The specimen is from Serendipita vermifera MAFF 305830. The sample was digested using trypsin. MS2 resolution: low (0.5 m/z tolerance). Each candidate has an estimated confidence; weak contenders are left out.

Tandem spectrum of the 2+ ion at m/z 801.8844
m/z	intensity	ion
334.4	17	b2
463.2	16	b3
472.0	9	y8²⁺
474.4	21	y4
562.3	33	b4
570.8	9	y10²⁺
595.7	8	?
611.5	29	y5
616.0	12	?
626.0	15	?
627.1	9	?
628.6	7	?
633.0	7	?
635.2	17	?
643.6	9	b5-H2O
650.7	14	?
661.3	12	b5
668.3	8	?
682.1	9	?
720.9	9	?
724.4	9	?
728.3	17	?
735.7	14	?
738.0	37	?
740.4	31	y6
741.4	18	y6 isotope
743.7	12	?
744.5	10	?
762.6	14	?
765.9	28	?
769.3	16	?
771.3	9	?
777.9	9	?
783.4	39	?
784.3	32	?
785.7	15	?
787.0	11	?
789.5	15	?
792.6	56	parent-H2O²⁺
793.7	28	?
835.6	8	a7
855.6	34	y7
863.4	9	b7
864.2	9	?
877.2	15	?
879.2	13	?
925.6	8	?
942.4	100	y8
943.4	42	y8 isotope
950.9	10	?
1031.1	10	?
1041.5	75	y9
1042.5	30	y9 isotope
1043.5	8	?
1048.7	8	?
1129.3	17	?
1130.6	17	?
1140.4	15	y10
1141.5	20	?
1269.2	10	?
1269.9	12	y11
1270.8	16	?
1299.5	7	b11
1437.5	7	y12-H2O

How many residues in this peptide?
It contains 13 residues.

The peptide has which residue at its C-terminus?
It is arginine (R).

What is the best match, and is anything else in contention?
FWEVVSDEHGIER
Confidence: 0.99
Could also be: none

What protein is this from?
RING-type domain-containing protein (M408DRAFT_7141, A0A0C3BGR3), residues 512 to 524.

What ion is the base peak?
The peak at m/z 942.4 is the ion y8, which here means the last 8 residues (SDEHGIER), charge 1+.

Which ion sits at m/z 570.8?
The m/z 570.8 peak is y10²⁺, meaning the last 10 residues (VVSDEHGIER), charge 2+.

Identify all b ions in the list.
b2, b3, b4, b5, b7 and b11.